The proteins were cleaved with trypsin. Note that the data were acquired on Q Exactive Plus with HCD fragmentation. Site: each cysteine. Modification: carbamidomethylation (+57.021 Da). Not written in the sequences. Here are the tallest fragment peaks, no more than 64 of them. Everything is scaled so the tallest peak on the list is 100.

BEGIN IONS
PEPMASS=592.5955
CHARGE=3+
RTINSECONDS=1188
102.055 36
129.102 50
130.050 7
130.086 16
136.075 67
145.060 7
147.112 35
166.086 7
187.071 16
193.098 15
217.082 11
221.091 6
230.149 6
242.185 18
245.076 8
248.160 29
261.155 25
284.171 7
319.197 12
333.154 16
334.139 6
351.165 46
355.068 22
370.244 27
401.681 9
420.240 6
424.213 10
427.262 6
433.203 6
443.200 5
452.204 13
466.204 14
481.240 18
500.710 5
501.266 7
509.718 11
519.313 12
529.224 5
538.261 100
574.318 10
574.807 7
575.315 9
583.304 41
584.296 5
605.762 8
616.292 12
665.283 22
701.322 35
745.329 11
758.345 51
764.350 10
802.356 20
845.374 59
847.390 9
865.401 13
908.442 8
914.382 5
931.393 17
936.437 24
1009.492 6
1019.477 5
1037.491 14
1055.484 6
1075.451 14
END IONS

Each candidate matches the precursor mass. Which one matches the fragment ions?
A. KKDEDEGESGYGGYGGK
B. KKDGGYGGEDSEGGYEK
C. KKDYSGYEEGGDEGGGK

Answer: A (KKDEDEGESGYGGYGGK).

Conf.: very strong
Marked peaks: 102.055 imm(E), 129.102 b2++, 130.086 y1-NH3, 136.075 imm(Y), 145.060 int SG, 147.112 y1, 187.071 int EG, 193.098 int GY-CO, 217.082 int ES, 221.091 int GY, 245.076 int DE, 261.155 y3, 351.165 y7++, 401.681 b7++, 424.213 y4, 466.204 b8++, 481.240 y5, 500.710 b9-H2O++, 501.266 b4, 509.718 b9++, 529.224 b10-H2O++, 538.261 y6, 616.292 b5, 701.322 y7, 745.329 b6, 758.345 y8, 802.356 b7, 845.374 y9, 931.393 b8, 1075.451 b10